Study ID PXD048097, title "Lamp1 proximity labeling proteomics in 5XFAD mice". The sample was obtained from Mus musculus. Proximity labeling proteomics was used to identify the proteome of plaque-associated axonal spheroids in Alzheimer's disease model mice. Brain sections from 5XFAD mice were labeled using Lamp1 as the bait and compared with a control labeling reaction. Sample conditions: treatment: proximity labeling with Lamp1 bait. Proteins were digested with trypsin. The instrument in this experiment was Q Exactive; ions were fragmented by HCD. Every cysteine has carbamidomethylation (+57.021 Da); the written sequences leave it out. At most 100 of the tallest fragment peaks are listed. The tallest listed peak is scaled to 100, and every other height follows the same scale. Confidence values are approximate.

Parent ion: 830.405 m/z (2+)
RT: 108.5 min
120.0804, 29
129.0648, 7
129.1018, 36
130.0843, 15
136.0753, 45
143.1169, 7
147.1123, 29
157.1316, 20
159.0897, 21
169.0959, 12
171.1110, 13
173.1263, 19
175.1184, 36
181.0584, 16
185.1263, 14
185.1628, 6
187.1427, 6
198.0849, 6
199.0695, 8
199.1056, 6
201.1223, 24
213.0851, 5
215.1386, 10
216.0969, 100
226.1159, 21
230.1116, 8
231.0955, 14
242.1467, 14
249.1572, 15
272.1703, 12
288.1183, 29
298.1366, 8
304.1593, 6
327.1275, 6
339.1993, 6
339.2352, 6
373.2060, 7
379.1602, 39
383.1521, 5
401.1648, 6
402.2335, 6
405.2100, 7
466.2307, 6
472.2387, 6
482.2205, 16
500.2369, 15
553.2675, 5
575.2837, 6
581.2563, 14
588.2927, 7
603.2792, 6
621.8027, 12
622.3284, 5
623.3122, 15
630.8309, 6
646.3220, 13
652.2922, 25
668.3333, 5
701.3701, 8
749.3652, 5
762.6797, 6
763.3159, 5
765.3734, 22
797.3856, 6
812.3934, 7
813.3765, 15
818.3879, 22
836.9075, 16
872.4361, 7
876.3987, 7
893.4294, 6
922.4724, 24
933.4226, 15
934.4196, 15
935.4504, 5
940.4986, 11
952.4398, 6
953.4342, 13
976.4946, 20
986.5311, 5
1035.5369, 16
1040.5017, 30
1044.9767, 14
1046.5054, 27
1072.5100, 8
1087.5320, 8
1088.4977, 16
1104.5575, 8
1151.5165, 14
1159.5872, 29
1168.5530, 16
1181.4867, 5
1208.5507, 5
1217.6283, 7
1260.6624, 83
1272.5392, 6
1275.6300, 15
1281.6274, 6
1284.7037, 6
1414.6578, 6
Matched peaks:
147.1123 → y1 +K
466.2307 → y4 +M[Oxidation]AT
581.2563 → y5 +D
652.2922 → y6 +A
765.3734 → y7 +L
893.4294 → y8 +Q
1040.5017 → y9 +F
1168.5530 → y10 +Q
1281.6274 → y11 +L
216.0969 → b2 +SQ
379.1602 → b3 +Y
129.1018 → y1-18
130.0843 → y1-17
402.2335 → y4-64
588.2927 → y6-64
876.3987 → y8-17
1104.5575 → y10-64
1151.5165 → y10-17
198.0849 → b2-18
199.0695 → b2-17
603.2792 → b5-17
749.3652 → b6-18
405.2100 → internal QYL
120.0804 → Imm-F
136.0753 → Imm-Y
Interpretation: SQYLQFQLADM[Oxidation]ATK [0.99]
Matched intensity: 34%; Protein match: Isobutyryl-CoA dehydrogenase, mitochondrial (Acad8, Q9D7B6); Location: 310-323; Protein's organism: Mus musculus; Observed mass: 1658.795 Da
Probably co-isolated: TPDSVIIDSLGQEER (2+, m/z 829.92): y1 175.1184, b2 199.1056, y2 304.1593, b4 401.1648, y8 933.4226, y9 1046.5054, y10 1159.5872